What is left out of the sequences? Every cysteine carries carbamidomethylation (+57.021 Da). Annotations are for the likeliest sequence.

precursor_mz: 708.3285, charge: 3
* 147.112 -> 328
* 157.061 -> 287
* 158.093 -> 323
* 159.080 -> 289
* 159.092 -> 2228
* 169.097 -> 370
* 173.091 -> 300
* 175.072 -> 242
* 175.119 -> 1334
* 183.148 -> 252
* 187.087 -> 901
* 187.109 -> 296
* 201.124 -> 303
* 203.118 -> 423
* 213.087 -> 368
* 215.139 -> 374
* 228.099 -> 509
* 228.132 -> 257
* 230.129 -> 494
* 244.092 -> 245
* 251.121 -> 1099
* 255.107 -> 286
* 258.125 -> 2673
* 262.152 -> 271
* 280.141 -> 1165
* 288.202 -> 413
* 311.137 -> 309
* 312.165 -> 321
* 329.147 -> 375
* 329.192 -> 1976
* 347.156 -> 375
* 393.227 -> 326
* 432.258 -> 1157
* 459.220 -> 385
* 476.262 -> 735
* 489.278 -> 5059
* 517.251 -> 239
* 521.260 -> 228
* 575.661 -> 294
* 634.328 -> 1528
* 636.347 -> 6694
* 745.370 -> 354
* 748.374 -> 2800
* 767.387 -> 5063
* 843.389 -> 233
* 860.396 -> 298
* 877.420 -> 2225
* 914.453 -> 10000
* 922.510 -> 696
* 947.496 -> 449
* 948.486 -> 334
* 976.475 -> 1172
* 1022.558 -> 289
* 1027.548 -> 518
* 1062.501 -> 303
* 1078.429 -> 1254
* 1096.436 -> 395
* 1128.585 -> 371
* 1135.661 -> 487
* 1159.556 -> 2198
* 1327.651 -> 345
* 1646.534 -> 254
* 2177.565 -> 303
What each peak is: {"y1": 175.119, "y2": 262.152, "y4": 432.258, "y5": 489.278, "y6": 636.347, "y7": 767.387, "y8": 914.453, "y9": 1027.548, "y10": 1128.585, "b2": 175.072, "b4": 347.156, "b11": 1096.436, "y1-NH3": 158.093, "b2-H2O": 157.061, "b3-H2O": 228.099, "b4-H2O": 329.147, "b11-H2O": 1078.429, "int. SV-H2O": 169.097, "int. AT": 173.091, "int. SV": 187.109, "int. LS": 201.124, "int. TL": 215.139}
Top hit: SSATMCSVGNTLFMFGGLSR
How sure: 99%
Lower-ranked matches: none
Molecular formula: C89H143N25O29S3; Calculated monoisotopic mass: 2121.9646 Da; Precursor error: -0.4 ppm; Backbone bonds with an ion: 11 of 19; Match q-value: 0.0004; Protein match: SH3 domain-containing protein (NEMVEDRAFT_v1g246594, A7SPL1); Protein positions: 92-111; Organism: Nematostella vectensis; Measured neutral mass: 2121.964 Da

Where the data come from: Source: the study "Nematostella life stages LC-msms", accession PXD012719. The sample is from Nematostella vectensis. For digestion, trypsin was used. The data come from Q Exactive. Fragments with a clear isotope pattern were recalculated as singly charged ions.